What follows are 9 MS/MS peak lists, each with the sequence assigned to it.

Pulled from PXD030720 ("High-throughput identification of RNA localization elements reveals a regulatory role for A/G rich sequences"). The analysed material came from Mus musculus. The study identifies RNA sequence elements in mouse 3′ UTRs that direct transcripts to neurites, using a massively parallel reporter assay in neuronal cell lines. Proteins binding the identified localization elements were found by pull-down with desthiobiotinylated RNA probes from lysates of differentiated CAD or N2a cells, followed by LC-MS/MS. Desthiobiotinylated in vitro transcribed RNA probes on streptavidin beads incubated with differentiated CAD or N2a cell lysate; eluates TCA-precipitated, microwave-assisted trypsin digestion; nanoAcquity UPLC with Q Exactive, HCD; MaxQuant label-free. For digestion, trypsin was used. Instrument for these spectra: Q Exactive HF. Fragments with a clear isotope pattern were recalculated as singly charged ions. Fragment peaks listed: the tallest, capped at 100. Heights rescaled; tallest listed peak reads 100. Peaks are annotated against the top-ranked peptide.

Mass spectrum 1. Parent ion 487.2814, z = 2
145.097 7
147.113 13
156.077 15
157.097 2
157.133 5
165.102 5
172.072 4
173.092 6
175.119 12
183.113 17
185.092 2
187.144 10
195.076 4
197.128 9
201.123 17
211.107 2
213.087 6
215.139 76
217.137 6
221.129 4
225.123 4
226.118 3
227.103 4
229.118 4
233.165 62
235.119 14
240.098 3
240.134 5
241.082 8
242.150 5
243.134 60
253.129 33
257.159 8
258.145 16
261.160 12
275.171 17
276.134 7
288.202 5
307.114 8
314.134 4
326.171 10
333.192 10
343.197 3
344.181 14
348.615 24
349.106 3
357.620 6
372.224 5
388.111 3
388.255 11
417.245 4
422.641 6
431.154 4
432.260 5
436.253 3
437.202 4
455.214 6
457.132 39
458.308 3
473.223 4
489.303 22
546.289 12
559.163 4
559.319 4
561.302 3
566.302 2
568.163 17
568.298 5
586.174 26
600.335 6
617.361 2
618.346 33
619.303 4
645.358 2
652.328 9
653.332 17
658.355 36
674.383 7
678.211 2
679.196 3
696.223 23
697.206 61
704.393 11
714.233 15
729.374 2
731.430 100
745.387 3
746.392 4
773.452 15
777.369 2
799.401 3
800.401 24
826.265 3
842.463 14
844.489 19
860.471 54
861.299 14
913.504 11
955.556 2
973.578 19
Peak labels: 147.113 [y1] | 215.139 [a2] | 225.123 [b2-H2O] | 243.134 [b2] | 257.159 [y2-H2O] | 258.145 [y2-NH3] | 275.171 [y2] | 326.171 [int. IET-H2O] | 343.197 [int. TLQ] | 344.181 [int. IET] | 388.255 [y3] | 473.223 [int. EIET] | 489.303 [y4] | 568.298 [b5-H2O] | 600.335 [y5-H2O] | 618.346 [y5] | 731.430 [y6] | 842.463 [y7-H2O] | 860.471 [y7]
Leading candidate: IEIETLQK
Estimated probability: 0.99
Next best: none
Modified residues: none
Error: -0.9 ppm
Backbone bonds with an ion: 7 of 7

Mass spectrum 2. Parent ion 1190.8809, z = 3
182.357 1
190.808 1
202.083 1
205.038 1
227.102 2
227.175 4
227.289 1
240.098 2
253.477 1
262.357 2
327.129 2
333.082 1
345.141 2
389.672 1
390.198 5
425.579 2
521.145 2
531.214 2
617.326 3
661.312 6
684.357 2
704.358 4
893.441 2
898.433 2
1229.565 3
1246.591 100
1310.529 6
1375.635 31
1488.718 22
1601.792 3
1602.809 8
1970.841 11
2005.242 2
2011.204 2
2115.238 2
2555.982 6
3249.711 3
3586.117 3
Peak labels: 202.083 [int. SN] | 227.102 [int. EP] | 227.175 [int. LL] | 327.129 [b4-H2O] | 345.141 [b4] | 390.198 [y3] | 617.326 [y5] | 704.358 [y6] | 1229.565 [y11-NH3] | 1246.591 [y11] | 1375.635 [y12] | 1488.718 [y13] | 1601.792 [y14]
Leading candidate: EGSAFEDDDMLVSTSASNLLLEPEQSTSNLNEK
Estimated probability: 0.90
Next best: none
Modified residues: none
Error: +0.2 ppm
Backbone bonds with an ion: 8 of 32

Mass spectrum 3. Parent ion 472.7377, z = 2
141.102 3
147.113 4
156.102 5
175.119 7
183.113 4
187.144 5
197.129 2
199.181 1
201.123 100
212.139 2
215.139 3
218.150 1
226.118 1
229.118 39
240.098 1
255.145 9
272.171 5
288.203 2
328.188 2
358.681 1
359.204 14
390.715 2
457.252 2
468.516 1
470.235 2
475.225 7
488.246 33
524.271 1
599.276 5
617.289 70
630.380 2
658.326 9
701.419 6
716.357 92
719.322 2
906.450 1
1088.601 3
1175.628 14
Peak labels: 175.119 [y1] | 201.123 [a2] | 229.118 [b2] | 255.145 [y2-NH3] | 272.171 [y2] | 328.188 [b3] | 358.681 [y6 2+] | 359.204 [y3] | 470.235 [y4-H2O] | 488.246 [y4] | 599.276 [y5-H2O] | 617.289 [y5] | 716.357 [y6]
Leading candidate: DIVEESPR
Estimated probability: 0.99
Next best: none
Modified residues: none
Error: -0.2 ppm
Backbone bonds with an ion: 6 of 7

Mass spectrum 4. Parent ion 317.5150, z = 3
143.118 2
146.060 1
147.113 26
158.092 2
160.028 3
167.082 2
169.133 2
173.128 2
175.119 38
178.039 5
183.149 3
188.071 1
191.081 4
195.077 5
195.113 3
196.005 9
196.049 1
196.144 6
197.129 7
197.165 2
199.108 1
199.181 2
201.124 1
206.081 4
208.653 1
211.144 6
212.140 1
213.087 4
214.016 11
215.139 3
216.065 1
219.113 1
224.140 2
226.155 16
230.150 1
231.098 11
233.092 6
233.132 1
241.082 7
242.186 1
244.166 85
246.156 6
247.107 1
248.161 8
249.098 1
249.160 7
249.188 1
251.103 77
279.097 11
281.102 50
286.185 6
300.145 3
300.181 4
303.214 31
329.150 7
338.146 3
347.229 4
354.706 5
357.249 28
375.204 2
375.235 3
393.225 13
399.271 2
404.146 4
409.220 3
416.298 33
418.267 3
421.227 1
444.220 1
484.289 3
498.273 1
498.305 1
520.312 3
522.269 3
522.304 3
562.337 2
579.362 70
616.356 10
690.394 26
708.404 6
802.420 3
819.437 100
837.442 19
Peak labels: 158.092 [y1-NH3] | 175.119 [y1] | 208.653 [y3 2+] | 215.139 [a2] | 286.185 [y2-NH3] | 303.214 [y2] | 354.706 [y5 2+] | 399.271 [y3-NH3] | 416.298 [y3] | 562.337 [y4-NH3] | 579.362 [y4] | 690.394 [y5-H2O] | 708.404 [y5] | 819.437 [y6-H2O] | 837.442 [y6]
Leading candidate: IEEYLKR
Estimated probability: 0.99
Next best: none
Modified residues: none
Error: -0.1 ppm
Backbone bonds with an ion: 6 of 6

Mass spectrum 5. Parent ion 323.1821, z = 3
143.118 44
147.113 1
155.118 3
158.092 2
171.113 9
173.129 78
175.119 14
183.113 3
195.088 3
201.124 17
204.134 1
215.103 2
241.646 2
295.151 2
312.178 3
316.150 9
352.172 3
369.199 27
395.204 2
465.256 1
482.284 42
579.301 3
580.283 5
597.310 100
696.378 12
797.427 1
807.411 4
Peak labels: 143.118 [a2] | 158.092 [y1-NH3] | 171.113 [b2] | 173.129 [int. VT-CO] | 175.119 [y1] | 183.113 [int. VT-H2O] | 195.088 [int. GH] | 201.124 [int. VT] | 215.103 [int. VD] | 241.646 [y4 2+] | 295.151 [y2-NH3] | 312.178 [y2] | 316.150 [int. TVD] | 352.172 [y3-NH3] | 369.199 [y3] | 465.256 [y4-NH3] | 482.284 [y4] | 579.301 [y5-H2O] | 580.283 [y5-NH3] | 597.310 [y5] | 696.378 [y6] | 797.427 [y7]
Leading candidate: AVTVDLGHR
Estimated probability: 0.99
Next best: none
Modified residues: none
Error: -0.2 ppm
Backbone bonds with an ion: 7 of 8

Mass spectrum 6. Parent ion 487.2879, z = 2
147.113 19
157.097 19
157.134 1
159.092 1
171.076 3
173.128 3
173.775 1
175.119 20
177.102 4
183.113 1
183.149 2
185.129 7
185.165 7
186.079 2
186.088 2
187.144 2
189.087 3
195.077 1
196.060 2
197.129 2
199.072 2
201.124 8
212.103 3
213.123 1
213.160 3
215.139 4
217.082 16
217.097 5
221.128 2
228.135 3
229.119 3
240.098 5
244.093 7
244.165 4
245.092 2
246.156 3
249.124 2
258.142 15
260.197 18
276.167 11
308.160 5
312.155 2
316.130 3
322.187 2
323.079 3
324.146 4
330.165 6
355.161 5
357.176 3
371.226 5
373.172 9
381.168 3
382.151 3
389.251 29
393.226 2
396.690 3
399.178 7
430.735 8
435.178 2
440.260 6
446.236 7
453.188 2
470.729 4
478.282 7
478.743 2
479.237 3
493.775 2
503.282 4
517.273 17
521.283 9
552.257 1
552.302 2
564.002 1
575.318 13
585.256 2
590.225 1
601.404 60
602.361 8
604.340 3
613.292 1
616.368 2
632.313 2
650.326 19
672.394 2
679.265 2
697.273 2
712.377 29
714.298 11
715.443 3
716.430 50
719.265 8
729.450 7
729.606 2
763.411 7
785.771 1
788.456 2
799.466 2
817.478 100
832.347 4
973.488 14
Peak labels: 157.097 [b2] | 173.128 [int. VT-CO] | 175.119 [y1] | 183.113 [int. VT-H2O] | 185.165 [int. IV-CO] | 187.144 [int. IT-CO] | 189.087 [int. TD-CO] | 197.129 [int. IT-H2O] | 199.072 [int. TD-H2O] | 201.124 [int. VT] | 213.160 [int. IV] | 215.139 [int. IT] | 217.082 [int. TD] | 229.119 [int. DI] | 258.142 [b3] | 276.167 [y2] | 312.155 [int. TDI-H2O] | 330.165 [int. TDI] | 355.161 [b4-H2O] | 373.172 [b4] | 389.251 [y3] | 478.282 [precursor-H2O 2+] | 601.404 [y5] | 716.430 [y6] | 817.478 [y7]
Leading candidate: GVTDIVITR
Estimated probability: 0.99
Next best: none
Modified residues: none
Error: +0.9 ppm
Backbone bonds with an ion: 6 of 8

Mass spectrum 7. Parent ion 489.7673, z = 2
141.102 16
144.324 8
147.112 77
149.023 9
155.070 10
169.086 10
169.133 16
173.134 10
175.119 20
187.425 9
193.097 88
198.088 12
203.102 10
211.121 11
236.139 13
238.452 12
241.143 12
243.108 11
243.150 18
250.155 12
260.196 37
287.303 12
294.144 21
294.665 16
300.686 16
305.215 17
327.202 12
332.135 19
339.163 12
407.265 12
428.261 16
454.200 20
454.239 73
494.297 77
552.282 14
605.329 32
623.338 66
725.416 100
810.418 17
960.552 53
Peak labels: 147.112 [y1] | 243.108 [b2] | 260.196 [y2] | 339.163 [b3-NH3] | 407.265 [y3] | 494.297 [y4] | 605.329 [y5-H2O] | 623.338 [y5]
Leading candidate: QNLESFIK
Estimated probability: 0.99
Next best: none
Modified residues: none
Error: +1.9 ppm
Backbone bonds with an ion: 6 of 7

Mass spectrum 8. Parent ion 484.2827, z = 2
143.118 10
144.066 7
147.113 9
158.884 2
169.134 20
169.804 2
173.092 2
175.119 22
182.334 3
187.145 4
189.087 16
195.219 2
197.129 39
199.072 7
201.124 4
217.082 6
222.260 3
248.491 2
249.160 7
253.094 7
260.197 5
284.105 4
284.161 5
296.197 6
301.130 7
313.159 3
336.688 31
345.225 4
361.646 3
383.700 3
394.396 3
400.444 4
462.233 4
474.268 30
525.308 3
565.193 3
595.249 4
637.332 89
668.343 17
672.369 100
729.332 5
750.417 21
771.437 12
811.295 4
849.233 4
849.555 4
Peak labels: 169.134 [a2] | 175.119 [y1] | 197.129 [b2] | 296.197 [b3] | 336.688 [y6 2+] | 462.233 [y4] | 672.369 [y6] | 771.437 [y7]
Leading candidate: VPVPIGTER
Estimated probability: 0.98
Next best: none
Modified residues: none
Error: +1.0 ppm
Backbone bonds with an ion: 4 of 8

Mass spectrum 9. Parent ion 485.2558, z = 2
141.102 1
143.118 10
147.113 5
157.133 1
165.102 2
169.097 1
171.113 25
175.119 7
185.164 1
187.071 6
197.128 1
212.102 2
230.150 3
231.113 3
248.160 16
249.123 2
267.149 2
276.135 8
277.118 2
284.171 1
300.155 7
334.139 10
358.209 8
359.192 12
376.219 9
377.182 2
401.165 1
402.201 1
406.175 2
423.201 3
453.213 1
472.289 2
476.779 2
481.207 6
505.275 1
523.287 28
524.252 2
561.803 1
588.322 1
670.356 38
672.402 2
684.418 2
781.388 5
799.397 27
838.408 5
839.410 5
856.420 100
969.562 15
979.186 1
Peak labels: 143.118 [a2] | 147.113 [y1] | 171.113 [b2] | 187.071 [int. GE] | 230.150 [y2-H2O] | 248.160 [y2] | 249.123 [int. EF-CO] | 276.135 [int. FQ] | 277.118 [int. EF] | 300.155 [b3] | 334.139 [int. GEF] | 358.209 [y3-H2O] | 359.192 [y3-NH3] | 376.219 [y3] | 377.182 [int. FQT] | 423.201 [int. FFQ] | 481.207 [int. GEFF] | 505.275 [y4-H2O] | 523.287 [y4] | 524.252 [int. FFQT] | 670.356 [y5] | 781.388 [y6-H2O] | 799.397 [y6] | 838.408 [y7-H2O] | 839.410 [y7-H2O iso1] | 856.420 [y7]
Leading candidate: LGEFFQTK
Estimated probability: 0.99
Next best: none
Modified residues: none
Error: +0.3 ppm
Backbone bonds with an ion: 7 of 7